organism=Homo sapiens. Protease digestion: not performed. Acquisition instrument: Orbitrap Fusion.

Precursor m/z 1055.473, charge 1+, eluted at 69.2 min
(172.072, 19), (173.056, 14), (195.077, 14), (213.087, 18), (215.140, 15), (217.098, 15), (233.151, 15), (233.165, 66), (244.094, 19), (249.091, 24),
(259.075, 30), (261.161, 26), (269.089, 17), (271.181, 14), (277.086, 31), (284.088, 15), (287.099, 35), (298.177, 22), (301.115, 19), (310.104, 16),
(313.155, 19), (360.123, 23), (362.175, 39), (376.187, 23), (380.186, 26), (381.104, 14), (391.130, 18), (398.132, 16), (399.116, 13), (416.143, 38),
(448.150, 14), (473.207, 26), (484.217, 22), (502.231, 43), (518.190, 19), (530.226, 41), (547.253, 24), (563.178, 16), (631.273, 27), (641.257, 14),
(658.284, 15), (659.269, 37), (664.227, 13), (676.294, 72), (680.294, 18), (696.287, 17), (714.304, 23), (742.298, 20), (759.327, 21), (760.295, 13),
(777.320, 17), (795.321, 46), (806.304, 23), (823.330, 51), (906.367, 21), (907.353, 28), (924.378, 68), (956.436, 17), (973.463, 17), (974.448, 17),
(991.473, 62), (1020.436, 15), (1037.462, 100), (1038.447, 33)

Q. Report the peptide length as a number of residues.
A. It contains 9 residues.

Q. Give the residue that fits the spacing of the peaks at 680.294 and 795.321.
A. Subtraction gives 115.027, which matches the residue mass of aspartate (D) (115.027).

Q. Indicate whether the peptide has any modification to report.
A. Yes. To be listed: oxidation on M7.

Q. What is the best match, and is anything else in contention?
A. FLDGNEM(ox)TL, probability 99%

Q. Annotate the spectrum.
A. 233.151 [y2], 380.186 [y3], 680.294 [y6], 795.321 [y7], 261.161 [b2], 376.187 [b3], 547.253 [b5], 676.294 [b6], 823.330 [b7], 924.378 [b8], 215.140 [y2-H2O], 362.175 [y3-H2O], 530.226 [b5-NH3], 658.284 [b6-H2O], 659.269 [b6-NH3], 759.327 [b7-CH4SO], 806.304 [b7-NH3], 906.367 [b8-H2O], 907.353 [b8-NH3], 233.165 [a2], 991.473 [precursor-CH4SO], 1037.462 [precursor-H2O], 1038.447 [precursor-NH3], 172.072 [GN internal], 173.056 [DG internal], 244.094 [NE internal], 249.091 [M(ox)T internal], 259.075 [EM(ox)-H2O internal], 277.086 [EM(ox) internal], 287.099 [DGN internal], 301.115 [GNE internal], 391.130 [NEM(ox) internal], 416.143 [DGNE internal], 448.150 [GNEM(ox) internal]

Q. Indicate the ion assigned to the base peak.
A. Ion: precursor-H2O. m/z: 1037.462. Corresponds to the whole peptide after loss of water.